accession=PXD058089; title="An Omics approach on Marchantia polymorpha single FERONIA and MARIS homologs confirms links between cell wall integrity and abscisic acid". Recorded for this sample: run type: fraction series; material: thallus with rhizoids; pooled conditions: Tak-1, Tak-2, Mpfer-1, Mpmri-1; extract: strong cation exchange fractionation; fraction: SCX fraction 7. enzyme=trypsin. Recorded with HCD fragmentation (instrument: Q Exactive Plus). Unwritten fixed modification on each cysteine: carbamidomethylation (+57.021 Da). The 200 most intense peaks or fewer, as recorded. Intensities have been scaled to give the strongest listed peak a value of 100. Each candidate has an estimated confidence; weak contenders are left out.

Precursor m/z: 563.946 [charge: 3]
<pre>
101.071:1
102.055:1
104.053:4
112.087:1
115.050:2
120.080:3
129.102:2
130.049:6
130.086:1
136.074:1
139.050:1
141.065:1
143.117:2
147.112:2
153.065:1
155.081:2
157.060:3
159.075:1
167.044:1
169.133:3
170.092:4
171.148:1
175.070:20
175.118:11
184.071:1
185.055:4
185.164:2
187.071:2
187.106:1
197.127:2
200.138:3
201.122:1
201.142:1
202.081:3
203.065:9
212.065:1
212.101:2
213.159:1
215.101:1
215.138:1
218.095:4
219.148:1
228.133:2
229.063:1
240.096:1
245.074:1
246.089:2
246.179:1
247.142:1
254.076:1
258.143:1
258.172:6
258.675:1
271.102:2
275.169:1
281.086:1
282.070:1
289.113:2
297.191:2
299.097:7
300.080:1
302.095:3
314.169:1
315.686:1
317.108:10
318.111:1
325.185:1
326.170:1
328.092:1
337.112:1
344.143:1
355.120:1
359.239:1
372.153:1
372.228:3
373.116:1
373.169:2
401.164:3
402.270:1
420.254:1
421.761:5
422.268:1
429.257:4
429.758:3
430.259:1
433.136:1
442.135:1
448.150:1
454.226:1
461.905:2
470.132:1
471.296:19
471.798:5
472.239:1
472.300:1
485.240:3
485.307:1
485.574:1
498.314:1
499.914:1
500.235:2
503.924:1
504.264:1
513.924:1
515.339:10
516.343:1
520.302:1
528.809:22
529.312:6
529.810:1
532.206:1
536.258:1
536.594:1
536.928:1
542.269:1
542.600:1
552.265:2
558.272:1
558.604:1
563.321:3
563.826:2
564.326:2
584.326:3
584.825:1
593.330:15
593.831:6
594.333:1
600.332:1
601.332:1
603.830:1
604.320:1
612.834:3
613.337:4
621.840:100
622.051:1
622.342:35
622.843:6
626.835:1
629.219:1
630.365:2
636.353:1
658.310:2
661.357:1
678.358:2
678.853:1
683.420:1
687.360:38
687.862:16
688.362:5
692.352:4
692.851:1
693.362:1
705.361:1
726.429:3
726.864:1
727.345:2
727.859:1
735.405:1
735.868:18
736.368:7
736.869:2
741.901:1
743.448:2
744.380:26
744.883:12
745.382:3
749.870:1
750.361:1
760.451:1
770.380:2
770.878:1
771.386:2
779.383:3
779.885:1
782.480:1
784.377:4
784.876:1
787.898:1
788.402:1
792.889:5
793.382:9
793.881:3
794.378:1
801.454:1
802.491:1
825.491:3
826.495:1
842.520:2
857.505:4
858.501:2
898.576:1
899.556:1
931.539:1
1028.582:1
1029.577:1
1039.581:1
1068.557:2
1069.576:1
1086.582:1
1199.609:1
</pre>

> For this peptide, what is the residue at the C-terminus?
R = arginine.

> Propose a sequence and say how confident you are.
1. DSNMGEDVVIDALRR (prob. 0.99)

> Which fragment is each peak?
immonium E 102.055, immonium M 104.053, immonium R-NH3 112.087, internal GE-CO 159.075, a2 175.070, y1 175.118, internal SN-H2O 184.071, b2-H2O 185.055, internal VI-CO 185.164, internal GE 187.071, internal DV-CO 187.106, internal SN 202.081, b2 203.065, internal VI 213.159, internal DV 215.101, internal NM-CO 218.095, internal ED 245.074, internal NM 246.089, y4++ 258.172, y4++ isotope 258.675, a3 289.113, b3-H2O 299.097, b3-NH3 300.080, internal GED 302.095, internal DVV 314.169, y5++ 315.686, b3 317.108, internal MGE 318.111, internal EDV 344.143, y6++ 372.228, internal GEDV 401.164, y7++ 421.761, internal MGED 433.136, b4 448.150, y8++ 471.296, y8++ isotope 471.798, y8++ 2nd isotope 472.300, y4-NH3 498.314, y4 515.339, y4 isotope 516.343, y9++ 528.809, y9++ isotope 529.312, y9++ 2nd isotope 529.810, parent-NH3+++ 558.272, parent-NH3+++ isotope 558.604, y10-H2O++ 584.326, y10-H2O++ isotope 584.825, y10++ 593.330, y10++ isotope 593.831, y10++ 2nd isotope 594.333, y11-H2O++ 612.834, y5-NH3 613.337, y11++ 621.840, y11++ isotope 622.342, y11++ 2nd isotope 622.843, y5 630.365, y12-H2O++ 678.358, y12++ 687.360, y12++ isotope 687.862, y12++ 2nd isotope 688.362, y6-NH3 726.429, y13-NH3++ 735.868, y13-NH3++ isotope 736.368, y13-NH3++ 2nd isotope 736.869, y6 743.448, y13++ 744.380, y13++ isotope 744.883, y13++ 2nd isotope 745.382, y14-NH3++ 779.383, y14-NH3++ isotope 779.885, y14++ 787.898, y14++ isotope 788.402, y7-NH3 825.491, y7-NH3 isotope 826.495, y7 842.520, y9-NH3 1039.581

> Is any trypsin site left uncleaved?
1 left uncut: after R14.

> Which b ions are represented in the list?
b2, b3 and b4.